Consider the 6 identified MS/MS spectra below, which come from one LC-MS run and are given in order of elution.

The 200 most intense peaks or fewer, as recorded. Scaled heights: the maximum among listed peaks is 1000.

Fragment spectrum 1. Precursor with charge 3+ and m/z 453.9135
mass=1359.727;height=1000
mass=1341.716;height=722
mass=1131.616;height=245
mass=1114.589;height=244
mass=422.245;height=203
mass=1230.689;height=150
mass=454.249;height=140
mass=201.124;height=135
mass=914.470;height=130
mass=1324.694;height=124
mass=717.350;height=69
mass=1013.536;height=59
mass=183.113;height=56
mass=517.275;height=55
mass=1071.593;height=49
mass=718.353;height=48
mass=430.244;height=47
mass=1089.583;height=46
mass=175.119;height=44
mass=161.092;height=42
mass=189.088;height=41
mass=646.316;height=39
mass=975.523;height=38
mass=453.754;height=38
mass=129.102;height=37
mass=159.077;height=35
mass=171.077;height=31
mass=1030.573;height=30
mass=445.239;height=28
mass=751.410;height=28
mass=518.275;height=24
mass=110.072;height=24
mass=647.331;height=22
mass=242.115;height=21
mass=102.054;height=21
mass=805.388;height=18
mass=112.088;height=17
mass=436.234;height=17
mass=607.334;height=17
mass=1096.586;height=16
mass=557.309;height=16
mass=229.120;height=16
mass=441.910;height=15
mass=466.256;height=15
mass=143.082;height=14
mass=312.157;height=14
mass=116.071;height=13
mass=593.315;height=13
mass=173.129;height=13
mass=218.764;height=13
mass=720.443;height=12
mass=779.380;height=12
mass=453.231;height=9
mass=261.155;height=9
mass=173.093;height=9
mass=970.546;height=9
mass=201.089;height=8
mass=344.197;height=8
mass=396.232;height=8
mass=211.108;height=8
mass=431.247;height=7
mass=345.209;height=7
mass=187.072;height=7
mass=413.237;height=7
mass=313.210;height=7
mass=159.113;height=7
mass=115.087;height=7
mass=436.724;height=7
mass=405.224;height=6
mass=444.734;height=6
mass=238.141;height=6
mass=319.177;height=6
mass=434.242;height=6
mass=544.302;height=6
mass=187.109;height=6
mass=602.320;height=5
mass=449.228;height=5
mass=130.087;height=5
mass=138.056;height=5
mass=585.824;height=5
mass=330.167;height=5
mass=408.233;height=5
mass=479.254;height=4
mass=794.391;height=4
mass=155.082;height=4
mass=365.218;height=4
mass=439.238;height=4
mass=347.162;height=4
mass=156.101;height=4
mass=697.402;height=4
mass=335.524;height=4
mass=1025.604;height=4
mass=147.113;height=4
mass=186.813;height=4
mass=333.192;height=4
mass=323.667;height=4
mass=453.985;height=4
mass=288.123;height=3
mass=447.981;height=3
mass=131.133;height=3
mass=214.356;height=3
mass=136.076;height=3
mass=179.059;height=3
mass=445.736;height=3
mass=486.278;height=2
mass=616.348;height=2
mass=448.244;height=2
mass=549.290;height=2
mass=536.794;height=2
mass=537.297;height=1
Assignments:
175.119,y1 +R
319.177,y3 +GS
238.141,y4++ +R
466.256,y7++ +YHR
1030.573,y8 +V
344.197,y8+++
1131.616,y9 +T
1230.689,y10 +V
229.120,b2 +EV
330.167,b3 +T
593.315,b10++
751.410,y6-NH3
914.470,y7-NH3
1013.536,y8-NH3
1114.589,y9-NH3
557.309,y9-H2O++
607.334,y10-NH3++
211.108,b2-H2O
312.157,b3-H2O
102.054,a1
201.124,a2
448.244,precursor-NH3+++
1359.727,precursor
110.072,imm(H)
112.088,imm(R-NH3)
136.076,imm(Y)
Leading candidate: EVTVYHRRGSR
Confidence: 0.99
Molecular formula: C57H94N22O17
Observed mass: 1358.719 Da

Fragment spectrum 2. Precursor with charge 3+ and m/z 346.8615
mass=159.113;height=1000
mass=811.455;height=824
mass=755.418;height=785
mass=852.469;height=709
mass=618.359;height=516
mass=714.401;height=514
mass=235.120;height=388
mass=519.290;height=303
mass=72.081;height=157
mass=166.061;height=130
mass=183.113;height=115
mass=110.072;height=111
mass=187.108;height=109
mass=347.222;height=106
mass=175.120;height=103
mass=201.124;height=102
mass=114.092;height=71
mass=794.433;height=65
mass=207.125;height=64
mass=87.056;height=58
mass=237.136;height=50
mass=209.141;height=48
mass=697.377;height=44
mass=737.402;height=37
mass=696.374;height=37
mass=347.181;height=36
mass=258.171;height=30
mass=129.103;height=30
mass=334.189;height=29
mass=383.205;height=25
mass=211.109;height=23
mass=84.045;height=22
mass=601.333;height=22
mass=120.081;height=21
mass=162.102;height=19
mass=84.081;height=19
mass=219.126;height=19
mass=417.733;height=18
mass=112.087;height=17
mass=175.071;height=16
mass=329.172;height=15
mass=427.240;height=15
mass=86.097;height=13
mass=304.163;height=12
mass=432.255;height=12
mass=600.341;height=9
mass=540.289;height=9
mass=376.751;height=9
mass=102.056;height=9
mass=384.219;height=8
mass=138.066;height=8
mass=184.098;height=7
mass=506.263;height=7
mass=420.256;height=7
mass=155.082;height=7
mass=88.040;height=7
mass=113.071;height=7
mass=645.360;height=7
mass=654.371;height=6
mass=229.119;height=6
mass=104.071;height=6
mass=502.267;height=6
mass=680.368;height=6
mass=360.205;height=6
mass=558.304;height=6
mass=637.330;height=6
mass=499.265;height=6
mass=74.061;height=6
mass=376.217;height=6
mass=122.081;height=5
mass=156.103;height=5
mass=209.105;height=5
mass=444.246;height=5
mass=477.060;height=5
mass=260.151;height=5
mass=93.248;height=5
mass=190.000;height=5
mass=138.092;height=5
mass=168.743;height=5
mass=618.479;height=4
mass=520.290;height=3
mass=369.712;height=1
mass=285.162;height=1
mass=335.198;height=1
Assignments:
175.120,y1 +R
304.163,y2 +E
432.255,y3 +K
519.290,y4 +S
260.151,y4++
618.359,y5 +V
755.418,y6 +H
852.469,y7 +P
187.108,b2 +SV
502.267,y4-NH3
601.333,y5-NH3
737.402,y6-H2O
417.733,y7-H2O++
159.113,a2
207.125,internal-PH-CO
209.141,internal-HV-CO
235.120,internal-PH
237.136,internal-HV
334.189,internal-VPH
444.246,internal-VSKE
72.081,imm(V)
84.045,imm(E-H2O)
84.081,imm(K-NH3)
102.056,imm(E)
110.072,imm(H)
112.087,imm(R-NH3)
520.290,y4 M+1
Leading candidate: SVPHVSKER
Confidence: 0.99
Molecular formula: C44H75N15O14
Observed mass: 1037.563 Da

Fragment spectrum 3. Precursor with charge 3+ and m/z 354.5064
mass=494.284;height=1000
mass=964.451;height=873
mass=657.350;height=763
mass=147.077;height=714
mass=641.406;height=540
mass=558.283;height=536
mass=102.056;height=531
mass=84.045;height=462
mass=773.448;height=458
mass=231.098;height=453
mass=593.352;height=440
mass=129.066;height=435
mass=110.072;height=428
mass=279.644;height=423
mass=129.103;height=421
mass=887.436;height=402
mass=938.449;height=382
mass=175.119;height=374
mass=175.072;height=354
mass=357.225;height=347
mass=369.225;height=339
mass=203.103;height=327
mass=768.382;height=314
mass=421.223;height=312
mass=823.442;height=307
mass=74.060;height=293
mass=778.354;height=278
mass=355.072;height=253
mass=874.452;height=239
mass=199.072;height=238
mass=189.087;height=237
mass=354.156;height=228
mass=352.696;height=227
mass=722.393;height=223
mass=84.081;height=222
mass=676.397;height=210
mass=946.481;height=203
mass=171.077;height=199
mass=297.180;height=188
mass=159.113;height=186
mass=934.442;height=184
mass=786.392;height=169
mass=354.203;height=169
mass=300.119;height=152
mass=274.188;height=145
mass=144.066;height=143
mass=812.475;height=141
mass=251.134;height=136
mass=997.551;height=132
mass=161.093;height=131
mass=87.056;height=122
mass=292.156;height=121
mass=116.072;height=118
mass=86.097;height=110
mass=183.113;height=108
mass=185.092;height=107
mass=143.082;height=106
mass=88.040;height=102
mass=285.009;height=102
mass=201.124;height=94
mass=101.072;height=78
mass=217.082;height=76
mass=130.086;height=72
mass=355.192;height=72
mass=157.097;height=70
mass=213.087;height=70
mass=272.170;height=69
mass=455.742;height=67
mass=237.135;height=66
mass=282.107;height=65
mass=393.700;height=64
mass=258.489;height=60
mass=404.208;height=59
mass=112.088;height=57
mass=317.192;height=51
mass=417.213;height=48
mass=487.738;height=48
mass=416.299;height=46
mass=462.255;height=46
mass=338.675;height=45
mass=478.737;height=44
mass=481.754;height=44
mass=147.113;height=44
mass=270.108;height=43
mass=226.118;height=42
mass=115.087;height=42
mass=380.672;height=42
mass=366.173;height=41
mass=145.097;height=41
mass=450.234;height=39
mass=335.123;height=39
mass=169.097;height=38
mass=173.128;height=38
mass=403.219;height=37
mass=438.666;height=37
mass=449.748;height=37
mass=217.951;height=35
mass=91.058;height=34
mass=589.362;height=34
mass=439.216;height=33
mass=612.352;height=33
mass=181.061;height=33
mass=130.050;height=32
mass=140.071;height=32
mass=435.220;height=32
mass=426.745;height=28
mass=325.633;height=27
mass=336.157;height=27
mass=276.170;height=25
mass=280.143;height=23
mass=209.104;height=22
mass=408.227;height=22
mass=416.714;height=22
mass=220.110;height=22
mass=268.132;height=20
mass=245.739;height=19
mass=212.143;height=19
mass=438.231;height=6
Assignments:
175.119,y1 +R
274.188,y2 +V
421.223,y3 +M[+15.9949]
558.283,y4 +H
279.644,y4++
657.350,y5 +V
786.392,y6 +E
393.700,y6++
887.436,y7 +T
487.738,y8++ +S
175.072,b2 +SS
357.225,y3-CH4SO
494.284,y4-CH4SO
593.352,y5-CH4SO
722.393,y6-CH4SO
768.382,y6-H2O
823.442,y7-CH4SO
435.220,y7-H2O++
455.742,y8-CH4SO++
478.737,y8-H2O++
147.077,a2
74.060,imm(T)
84.045,imm(E-H2O)
102.056,imm(E)
110.072,imm(H)
112.088,imm(R-NH3)
280.143,y4++ M+1
Leading candidate: SSTEVHM[+15.9949]VR
Confidence: 0.99
Molecular formula: C42H72N14O16S
Observed mass: 1060.497 Da

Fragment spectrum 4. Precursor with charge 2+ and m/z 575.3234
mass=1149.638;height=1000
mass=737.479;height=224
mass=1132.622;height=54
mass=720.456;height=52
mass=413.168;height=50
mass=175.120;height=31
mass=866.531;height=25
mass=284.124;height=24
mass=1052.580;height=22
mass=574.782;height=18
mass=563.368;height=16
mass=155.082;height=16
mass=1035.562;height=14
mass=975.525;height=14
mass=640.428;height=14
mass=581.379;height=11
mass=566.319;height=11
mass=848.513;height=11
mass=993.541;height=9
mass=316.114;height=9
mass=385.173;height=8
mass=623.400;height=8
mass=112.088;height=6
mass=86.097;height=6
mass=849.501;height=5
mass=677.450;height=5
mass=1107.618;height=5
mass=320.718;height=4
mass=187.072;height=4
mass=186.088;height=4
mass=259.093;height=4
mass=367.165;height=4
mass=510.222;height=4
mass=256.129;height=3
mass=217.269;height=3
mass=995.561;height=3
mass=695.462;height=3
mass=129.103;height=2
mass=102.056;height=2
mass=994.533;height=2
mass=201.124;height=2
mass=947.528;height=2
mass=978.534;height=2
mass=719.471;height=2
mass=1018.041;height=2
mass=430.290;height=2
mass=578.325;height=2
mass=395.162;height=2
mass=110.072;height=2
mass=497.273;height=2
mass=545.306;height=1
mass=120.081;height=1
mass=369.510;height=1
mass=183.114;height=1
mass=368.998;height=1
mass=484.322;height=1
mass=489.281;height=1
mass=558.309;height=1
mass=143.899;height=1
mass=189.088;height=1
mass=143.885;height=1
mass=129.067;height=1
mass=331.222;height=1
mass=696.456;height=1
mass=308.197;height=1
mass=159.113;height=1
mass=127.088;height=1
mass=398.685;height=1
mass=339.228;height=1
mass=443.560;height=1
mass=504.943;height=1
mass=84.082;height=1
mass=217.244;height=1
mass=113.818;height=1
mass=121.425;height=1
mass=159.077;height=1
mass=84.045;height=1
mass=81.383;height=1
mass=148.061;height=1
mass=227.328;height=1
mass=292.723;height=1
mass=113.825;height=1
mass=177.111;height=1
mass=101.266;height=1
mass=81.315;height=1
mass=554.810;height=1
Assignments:
175.120,y1 +R
331.222,y2 +R
430.290,y3 +V
640.428,y5 +PI
320.718,y5++
737.479,y6 +P
866.531,y7 +E
995.561,y8 +E
1052.580,y9 +G
155.082,b2 +PG
284.124,b3 +E
413.168,b4 +E
510.222,b5 +P
975.525,b9
623.400,y5-NH3
720.456,y6-NH3
848.513,y7-H2O
849.501,y7-NH3
978.534,y8-NH3
489.281,y8-H2O++
1035.562,y9-NH3
395.162,b4-H2O
127.088,a2
256.129,a3
385.173,a4
947.528,a9
566.319,precursor-H2O++
1149.638,precursor
308.197,internal-PPI
316.114,internal-GEE
563.368,internal-PPIVR
84.045,imm(E-H2O)
86.097,imm(L/I)
102.056,imm(E)
112.088,imm(R-NH3)
Leading candidate: PGEEPPIVRR
Confidence: 0.99
Molecular formula: C50H84N16O15
Observed mass: 1148.632 Da

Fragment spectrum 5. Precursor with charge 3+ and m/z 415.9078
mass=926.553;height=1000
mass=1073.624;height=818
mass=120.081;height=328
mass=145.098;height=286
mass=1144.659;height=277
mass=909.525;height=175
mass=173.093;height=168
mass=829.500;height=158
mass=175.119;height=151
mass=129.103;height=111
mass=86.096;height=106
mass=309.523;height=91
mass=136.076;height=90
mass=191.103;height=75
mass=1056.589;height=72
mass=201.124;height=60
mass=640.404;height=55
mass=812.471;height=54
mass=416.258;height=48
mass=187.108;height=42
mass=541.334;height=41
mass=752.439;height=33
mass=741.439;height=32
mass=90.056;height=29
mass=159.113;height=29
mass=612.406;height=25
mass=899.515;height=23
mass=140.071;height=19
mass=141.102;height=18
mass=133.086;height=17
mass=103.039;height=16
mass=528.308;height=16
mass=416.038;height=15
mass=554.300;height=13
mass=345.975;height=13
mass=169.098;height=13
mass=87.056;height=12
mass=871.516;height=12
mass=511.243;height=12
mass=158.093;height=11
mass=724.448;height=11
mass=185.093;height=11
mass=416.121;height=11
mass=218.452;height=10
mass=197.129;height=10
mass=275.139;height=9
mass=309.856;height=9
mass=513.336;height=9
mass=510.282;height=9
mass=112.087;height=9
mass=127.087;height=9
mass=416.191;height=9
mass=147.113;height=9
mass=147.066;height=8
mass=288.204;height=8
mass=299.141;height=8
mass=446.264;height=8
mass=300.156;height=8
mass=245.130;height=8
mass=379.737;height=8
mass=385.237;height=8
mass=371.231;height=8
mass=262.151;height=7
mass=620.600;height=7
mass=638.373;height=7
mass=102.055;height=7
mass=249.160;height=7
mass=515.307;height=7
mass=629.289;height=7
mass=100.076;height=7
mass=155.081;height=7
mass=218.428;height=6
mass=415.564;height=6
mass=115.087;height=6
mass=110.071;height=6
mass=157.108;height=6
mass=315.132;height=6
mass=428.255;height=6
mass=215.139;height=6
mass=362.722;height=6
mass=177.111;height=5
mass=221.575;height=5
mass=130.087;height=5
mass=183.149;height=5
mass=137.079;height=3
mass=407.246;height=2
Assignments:
175.119,y1 +R
288.204,y2 +L
379.737,y6++
829.500,y7 +A
926.553,y8 +P
309.523,y8+++
1073.624,y9 +F
1144.659,y10 +A
173.093,b2 +TA
157.108,y1-H2O
158.093,y1-NH3
741.439,y6-NH3
812.471,y7-NH3
909.525,y8-NH3
1056.589,y9-NH3
528.308,y9-H2O++
155.081,b2-H2O
145.098,a2
141.102,internal-PA-CO
169.098,internal-PA
245.130,internal-FP
86.096,imm(L/I)
87.056,imm(N)
112.087,imm(R-NH3)
120.081,imm(F)
309.856,y8+++ M+1
Leading candidate: TAFPATRNVLR
Confidence: 0.99
Molecular formula: C55H92N18O15
Observed mass: 1244.702 Da

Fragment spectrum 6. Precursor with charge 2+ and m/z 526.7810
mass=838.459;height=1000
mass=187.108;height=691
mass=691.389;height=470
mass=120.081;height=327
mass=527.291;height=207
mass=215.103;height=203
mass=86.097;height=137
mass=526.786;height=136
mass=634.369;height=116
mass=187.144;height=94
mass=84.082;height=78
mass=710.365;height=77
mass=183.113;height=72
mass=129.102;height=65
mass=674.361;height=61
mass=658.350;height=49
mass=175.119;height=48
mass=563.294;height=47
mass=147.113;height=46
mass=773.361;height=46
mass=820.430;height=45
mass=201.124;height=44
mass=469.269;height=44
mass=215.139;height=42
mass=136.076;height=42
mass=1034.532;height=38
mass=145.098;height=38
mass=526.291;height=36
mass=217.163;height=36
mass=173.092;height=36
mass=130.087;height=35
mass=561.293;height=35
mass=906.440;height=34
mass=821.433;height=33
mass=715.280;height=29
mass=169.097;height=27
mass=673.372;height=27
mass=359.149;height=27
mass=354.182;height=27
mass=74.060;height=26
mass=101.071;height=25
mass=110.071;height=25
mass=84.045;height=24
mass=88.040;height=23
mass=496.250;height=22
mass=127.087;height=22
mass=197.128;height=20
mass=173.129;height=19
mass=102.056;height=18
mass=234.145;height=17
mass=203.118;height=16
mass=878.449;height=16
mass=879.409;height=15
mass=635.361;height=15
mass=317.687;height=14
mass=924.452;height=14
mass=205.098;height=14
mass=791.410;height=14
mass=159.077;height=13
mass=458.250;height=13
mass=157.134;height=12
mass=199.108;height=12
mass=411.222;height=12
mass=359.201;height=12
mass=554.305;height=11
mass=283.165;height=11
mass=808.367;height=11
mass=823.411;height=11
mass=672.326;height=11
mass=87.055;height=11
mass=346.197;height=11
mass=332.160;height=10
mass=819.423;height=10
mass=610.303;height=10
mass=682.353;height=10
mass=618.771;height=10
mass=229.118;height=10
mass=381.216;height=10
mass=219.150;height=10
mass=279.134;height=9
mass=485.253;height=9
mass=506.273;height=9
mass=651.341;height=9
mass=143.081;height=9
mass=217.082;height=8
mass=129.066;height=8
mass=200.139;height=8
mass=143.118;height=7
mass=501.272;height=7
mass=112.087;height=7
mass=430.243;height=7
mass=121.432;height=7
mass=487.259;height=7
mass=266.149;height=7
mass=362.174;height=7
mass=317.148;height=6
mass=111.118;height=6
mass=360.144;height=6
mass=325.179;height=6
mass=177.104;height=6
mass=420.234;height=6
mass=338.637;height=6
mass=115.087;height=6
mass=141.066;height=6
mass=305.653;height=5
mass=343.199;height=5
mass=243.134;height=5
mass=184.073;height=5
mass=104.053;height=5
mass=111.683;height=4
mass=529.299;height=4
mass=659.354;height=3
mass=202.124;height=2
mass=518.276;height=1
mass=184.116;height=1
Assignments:
147.113,y1 +K
234.145,y2 +S
381.216,y3 +F
634.369,y5 +PR
317.687,y5++
691.389,y6 +G
346.197,y6++
838.459,y7 +F
469.269,y8++ +V
215.103,b2 +DV
362.174,b3 +F
819.423,b7
906.440,b8 +S
129.102,y1-H2O
130.087,y1-NH3
673.372,y6-H2O
674.361,y6-NH3
411.222,y7-NH3++
88.040,a1
187.108,a2
878.449,a8
518.276,precursor-NH3++
177.104,internal-FG-CO
205.098,internal-FG
458.250,internal-FGPR
84.082,imm(K-NH3)
112.087,imm(R-NH3)
120.081,imm(F)
Leading candidate: DVFGPRFSK
Confidence: 0.99
Molecular formula: C49H73N13O13
Observed mass: 1051.547 Da

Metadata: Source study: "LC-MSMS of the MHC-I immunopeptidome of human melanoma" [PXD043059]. Material from Homo sapiens was analysed. Sample details: extract: MHC class I immunoprecipitated peptides. Prep note: protease digestion skipped. Tandem mass spectra were obtained on orbitrap.